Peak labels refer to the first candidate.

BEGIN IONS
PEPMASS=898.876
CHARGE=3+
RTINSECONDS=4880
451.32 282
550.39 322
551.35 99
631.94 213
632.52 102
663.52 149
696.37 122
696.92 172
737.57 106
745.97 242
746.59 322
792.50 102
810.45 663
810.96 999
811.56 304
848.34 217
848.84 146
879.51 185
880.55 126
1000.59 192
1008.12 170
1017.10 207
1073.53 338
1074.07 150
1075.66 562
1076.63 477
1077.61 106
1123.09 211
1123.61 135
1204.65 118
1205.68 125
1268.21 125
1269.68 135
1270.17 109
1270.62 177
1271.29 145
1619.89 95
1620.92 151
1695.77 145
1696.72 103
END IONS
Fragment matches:
451.32 → y1
550.39 → y2
663.52 → y3
792.50 → y4
879.51 → y5
1075.66 → y7
1204.65 → y8
737.57 → b1
631.94 → b6²⁺
696.92 → b7²⁺
745.97 → b8²⁺
1619.89 → b9
810.96 → b9²⁺
1073.53 → b14²⁺
1123.09 → b15²⁺
551.35 → y2 isotope
880.55 → y5 isotope
1076.63 → y7 isotope
ID: [+304.2071]-K[+304.2071]PISIDEVEPVSEIVK[+304.2071]
Match probability: 99%
Mods: a TMTpro tag on the N-terminus, a TMTpro tag on K1 and a TMTpro tag on K16
Molecular formula: C104[13C]21H211N21[15N]6O36
Calculated mass: 2693.6037 Da
Protein: Glutamate synthase [NADPH] large chain (KY5_2001c, A0A291Q5M9)
Protein positions: 866-881
Precursor neutral mass: 2693.606 Da
Order not shown by the fragments: P2-D6, P10-V11

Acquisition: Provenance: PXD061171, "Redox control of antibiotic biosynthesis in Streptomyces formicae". Sample organism: Streptomyces formicae. Conditions of this sample: material: whole-cell biomass; medium: SFM agar; time: 5 days growth. Enzyme: trypsin. Instrument: Orbitrap Eclipse, CID. MS2 resolution: low (0.5 m/z tolerance).